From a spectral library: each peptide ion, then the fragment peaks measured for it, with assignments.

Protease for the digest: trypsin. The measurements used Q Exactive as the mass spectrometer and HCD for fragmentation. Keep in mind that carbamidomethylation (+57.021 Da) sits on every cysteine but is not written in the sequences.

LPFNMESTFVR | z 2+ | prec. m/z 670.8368
```text
119.067, int 5;
120.081, int 25 imm. F;
163.113, int 9;
175.119, int 16 y1+;
178.054, int 22;
183.150, int 24 a2+;
204.135, int 5;
205.748, int 5;
210.025, int 30;
211.145, int 23 b2+;
217.134, int 49 internal PF-CO;
245.129, int 22 internal PF;
262.118, int 7 internal FN;
328.114, int 8;
359.172, int 23 internal PFN;
587.959, int 6;
605.790, int 13 y10-NH3++;
606.283, int 11;
609.335, int 28 y5+;
614.294, int 25 y10++;
738.382, int 41 y6+;
869.420, int 43 y7+;
966.434, int 14 y8-NH3+;
983.458, int 100 y8+;
1083.815, int 7;
1130.533, int 78 y9+;
1141.474, int 9;
1227.564, int 21 y10+
```
ID confidence: confident, 99%

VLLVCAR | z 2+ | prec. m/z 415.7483
```text
110.071, int 1;
120.081, int 1;
129.103, int 1;
133.043, int 3 imm. C(cam);
136.076, int 1;
158.093, int 1 y1-NH3+;
159.076, int 2;
175.119, int 8 y1+;
178.053, int 2;
185.165, int 57 a2+;
199.181, int 4 internal LL-CO;
200.140, int 1;
203.121, int 1;
210.025, int 1;
213.160, int 25 b2+;
227.175, int 2 internal LL;
229.130, int 2 y2-NH3+;
232.075, int 2 internal CA;
246.156, int 3 y2+;
260.107, int 2 internal VC;
326.244, int 2 b3+;
373.189, int 3 internal LVC;
389.160, int 8 y3-NH3+;
406.187, int 18 y3+;
488.230, int 1 y4-NH3+;
505.256, int 37 y4+;
527.334, int 2;
599.350, int 1;
601.312, int 2 y5-NH3+;
603.312, int 1;
618.339, int 100 y5+;
731.424, int 19 y6+
```
ID confidence: confident, 99%

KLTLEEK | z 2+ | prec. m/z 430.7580
```text
101.071, int 4;
101.108, int 4 a1+;
103.021, int 5;
127.051, int 4;
129.102, int 100 y1-H2O+;
130.086, int 25 y1-NH3+;
134.993, int 3;
136.435, int 4;
142.122, int 3;
147.113, int 44 y1+;
154.159, int 8;
157.134, int 5;
159.076, int 3;
162.149, int 4;
171.112, int 5;
172.072, int 5;
173.128, int 4;
175.120, int 6;
178.054, int 10;
185.128, int 8;
187.144, int 7;
192.999, int 7;
197.130, int 3;
197.165, int 13;
210.025, int 6;
211.927, int 3;
215.139, int 12;
224.176, int 4 b2-H2O+;
230.157, int 3;
240.134, int 5;
242.186, int 8 b2+;
243.133, int 5;
244.131, int 3;
248.687, int 3;
258.144, int 16 y2-H2O+;
260.197, int 13;
261.155, int 5;
272.170, int 5;
276.155, int 19 y2+;
283.103, int 3;
284.196, int 4;
310.212, int 4;
312.037, int 3;
317.217, int 15;
344.181, int 5 internal TLE;
387.186, int 8 y3-H2O+;
405.197, int 7 y3+;
412.879, int 32;
413.241, int 6;
414.858, int 12;
421.753, int 4 precursor-H2O++;
422.244, int 14 precursor-NH3++;
457.268, int 5 internal LTLE;
473.224, int 5 internal TLEE;
489.268, int 4;
506.216, int 4;
518.287, int 6 y4+;
568.313, int 3;
577.252, int 15;
619.330, int 44 y5+;
676.320, int 9;
714.397, int 8 b6+;
732.415, int 40 y6+;
742.394, int 3
```
ID confidence: confident, 99%